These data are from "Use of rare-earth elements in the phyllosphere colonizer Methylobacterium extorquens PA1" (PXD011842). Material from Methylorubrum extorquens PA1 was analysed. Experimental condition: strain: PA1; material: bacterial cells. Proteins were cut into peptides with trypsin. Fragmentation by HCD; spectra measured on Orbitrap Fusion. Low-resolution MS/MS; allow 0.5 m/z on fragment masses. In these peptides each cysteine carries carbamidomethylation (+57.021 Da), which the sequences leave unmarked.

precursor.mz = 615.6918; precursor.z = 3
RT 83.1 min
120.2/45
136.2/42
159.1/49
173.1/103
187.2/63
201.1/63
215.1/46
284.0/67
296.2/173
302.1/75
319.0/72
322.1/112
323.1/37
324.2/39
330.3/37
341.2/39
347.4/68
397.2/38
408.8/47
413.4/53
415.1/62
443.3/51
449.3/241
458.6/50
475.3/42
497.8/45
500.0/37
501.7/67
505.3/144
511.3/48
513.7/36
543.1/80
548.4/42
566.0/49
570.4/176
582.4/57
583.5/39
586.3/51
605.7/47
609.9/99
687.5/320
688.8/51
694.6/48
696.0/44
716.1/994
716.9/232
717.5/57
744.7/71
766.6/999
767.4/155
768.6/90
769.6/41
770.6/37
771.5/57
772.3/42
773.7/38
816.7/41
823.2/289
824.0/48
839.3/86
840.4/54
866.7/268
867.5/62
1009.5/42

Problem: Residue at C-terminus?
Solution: Arginine (R).

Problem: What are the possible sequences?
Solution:
1. LSLTGFSLEPTIAALRR | firm

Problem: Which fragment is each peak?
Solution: 766.6 = y14++, 716.1 = y13++, 687.5 = y12++, 823.2 = y15++, 866.7 = y16++, 449.3 = y8++, 570.4 = y10++, 296.2 = b3-H2O, 173.1 = a2, 609.9 = precursor-H2O+++, 201.1 = b2, 415.1 = b4, 586.3 = y5, 120.2 = imm F

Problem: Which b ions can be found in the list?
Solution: b2 and b4.

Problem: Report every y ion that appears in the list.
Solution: y5, y8, y10, y12, y13, y14, y15 and y16.

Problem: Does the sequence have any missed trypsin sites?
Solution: The peptide has 1, after R16.